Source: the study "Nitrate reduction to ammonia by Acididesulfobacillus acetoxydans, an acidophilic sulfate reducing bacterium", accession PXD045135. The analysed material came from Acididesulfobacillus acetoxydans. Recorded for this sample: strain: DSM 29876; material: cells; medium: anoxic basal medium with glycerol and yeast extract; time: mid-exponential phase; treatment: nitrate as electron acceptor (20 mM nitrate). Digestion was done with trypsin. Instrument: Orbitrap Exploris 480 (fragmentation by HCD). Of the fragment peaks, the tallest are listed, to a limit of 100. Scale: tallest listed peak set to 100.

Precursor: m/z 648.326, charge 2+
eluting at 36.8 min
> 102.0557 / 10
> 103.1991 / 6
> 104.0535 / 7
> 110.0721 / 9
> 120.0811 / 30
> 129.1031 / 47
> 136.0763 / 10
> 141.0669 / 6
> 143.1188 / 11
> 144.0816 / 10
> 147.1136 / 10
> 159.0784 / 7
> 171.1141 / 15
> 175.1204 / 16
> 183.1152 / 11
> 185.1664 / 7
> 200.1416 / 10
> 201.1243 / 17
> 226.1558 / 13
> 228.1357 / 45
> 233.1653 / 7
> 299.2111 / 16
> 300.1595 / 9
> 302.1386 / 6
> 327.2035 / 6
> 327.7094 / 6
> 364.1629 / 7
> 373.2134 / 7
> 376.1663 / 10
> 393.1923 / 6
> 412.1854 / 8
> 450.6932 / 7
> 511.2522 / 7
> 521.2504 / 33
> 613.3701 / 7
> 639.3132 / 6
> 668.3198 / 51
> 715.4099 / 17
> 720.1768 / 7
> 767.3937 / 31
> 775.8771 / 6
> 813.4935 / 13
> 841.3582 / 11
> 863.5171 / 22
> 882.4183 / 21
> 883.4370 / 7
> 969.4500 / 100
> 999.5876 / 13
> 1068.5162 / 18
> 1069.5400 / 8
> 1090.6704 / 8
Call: GGLVSDVFGAW[Dioxidation]R (highly likely, 90%)
Chemical formula: C58H86N16O18
Explained intensity: 56%
Bond coverage: 8 of 11
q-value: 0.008
Protein: Protein FixC (DEACI_2543, A0A8S0VXG4)
Neutral mass: 1294.637 Da
Assigned peaks:
120.0811  imm F
143.1188  GL-CO internal
171.1141  GL internal
175.1204  y1
200.1416  a3
228.1357  b3
299.2111  a4
302.1386  VSD internal
327.2035  b4
376.1663  y2-NH3
393.1923  y2
511.2522  b6-H2O
521.2504  y4
668.3198  y5
767.3937  y6
882.4183  y7
969.4500  y8
1068.5162  y9